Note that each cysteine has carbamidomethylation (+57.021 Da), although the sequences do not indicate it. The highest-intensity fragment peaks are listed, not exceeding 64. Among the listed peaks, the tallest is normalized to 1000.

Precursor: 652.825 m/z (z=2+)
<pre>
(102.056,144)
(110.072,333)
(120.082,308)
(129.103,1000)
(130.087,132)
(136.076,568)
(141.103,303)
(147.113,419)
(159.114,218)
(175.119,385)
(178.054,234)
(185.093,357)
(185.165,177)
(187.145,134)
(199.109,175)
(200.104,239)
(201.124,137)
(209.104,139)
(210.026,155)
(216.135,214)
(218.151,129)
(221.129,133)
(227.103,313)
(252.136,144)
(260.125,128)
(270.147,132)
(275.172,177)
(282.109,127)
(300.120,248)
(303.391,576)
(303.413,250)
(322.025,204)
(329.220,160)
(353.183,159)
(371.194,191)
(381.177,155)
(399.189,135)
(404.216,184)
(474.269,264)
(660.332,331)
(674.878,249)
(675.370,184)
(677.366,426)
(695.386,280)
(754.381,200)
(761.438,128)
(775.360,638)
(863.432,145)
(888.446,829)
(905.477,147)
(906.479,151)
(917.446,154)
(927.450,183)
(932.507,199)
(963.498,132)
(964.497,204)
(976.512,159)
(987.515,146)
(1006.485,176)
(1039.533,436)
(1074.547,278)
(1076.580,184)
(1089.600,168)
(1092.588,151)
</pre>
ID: ETSVLDADEGIR (confidence 0.99)
Calculated mass: 1303.6256 Da; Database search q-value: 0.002; Neutral mass: 1303.635 Da; Specificity: one end was not made by the enzyme; Residues the ladder does not order: E1-T2, A7-D8, E9-I11
Ions assigned:
- a1, 102.056
- y1, 175.119
- b3-H2O, 300.120
- b4-H2O, 399.189
- y4, 474.269
- y6, 660.332
- y7, 775.360
- y8, 888.446
- y9, 987.515
- y10, 1074.547

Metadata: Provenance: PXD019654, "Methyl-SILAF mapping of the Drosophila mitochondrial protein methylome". Material from Drosophila melanogaster was analysed. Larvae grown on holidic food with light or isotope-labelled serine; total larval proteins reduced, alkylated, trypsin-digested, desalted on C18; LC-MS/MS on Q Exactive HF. Enzymatic digestion was performed using trypsin. The data were collected using HCD fragmentation.